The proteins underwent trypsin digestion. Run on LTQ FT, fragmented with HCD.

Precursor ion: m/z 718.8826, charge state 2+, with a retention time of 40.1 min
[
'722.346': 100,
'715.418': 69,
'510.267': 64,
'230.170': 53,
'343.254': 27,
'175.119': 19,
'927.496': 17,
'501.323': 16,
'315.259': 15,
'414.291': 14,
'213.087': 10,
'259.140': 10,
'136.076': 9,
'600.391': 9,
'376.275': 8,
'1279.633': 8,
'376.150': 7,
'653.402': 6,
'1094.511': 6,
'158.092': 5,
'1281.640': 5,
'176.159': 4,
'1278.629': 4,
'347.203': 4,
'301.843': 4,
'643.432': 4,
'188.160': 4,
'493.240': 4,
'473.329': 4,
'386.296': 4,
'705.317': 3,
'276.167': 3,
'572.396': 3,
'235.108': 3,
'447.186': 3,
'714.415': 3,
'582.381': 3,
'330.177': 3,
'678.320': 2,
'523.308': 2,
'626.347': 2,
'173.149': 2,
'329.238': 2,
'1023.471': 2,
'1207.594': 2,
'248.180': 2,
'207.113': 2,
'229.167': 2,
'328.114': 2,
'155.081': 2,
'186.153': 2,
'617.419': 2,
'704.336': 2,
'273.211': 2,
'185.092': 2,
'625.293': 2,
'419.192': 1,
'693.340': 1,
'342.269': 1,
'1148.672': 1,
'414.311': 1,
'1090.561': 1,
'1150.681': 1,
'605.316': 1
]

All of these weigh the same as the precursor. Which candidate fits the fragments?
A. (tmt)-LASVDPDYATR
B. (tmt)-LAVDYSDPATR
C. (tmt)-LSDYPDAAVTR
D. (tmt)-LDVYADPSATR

Answer: A
Matched ions (b and y): 16 for A, 8 for B, 4 for C and 6 for D.

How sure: near certain, 99%
Peak assignments: 722.35 (y6), 715.42 (b5), 510.27 (y4), 230.17 (intact tag), 343.25 (b1), 175.12 (y1), 927.50 (b7), 501.32 (b3), 315.26 (a1), 414.29 (b2), 213.09 (DP internal), 259.14 (y2-NH3), 136.08 (immonium Y), 600.39 (b4), 376.15 (PDY internal), 1094.51 (y10), 158.09 (y1-NH3), 347.20 (y3), 493.24 (y4-NH3), 473.33 (a3), 386.30 (a2), 705.32 (y6-NH3), 276.17 (y2), 572.40 (a4), 235.11 (YA internal), 447.19 (PDYA internal), 582.38 (b4-H2O), 330.18 (y3-NH3), 1023.47 (y9), 207.11 (YA-CO internal), 328.11 (DPD internal), 704.34 (y6-H2O), 185.09 (DP-CO internal), 625.29 (y5), 419.19 (y7²⁺), 1090.56 (b8)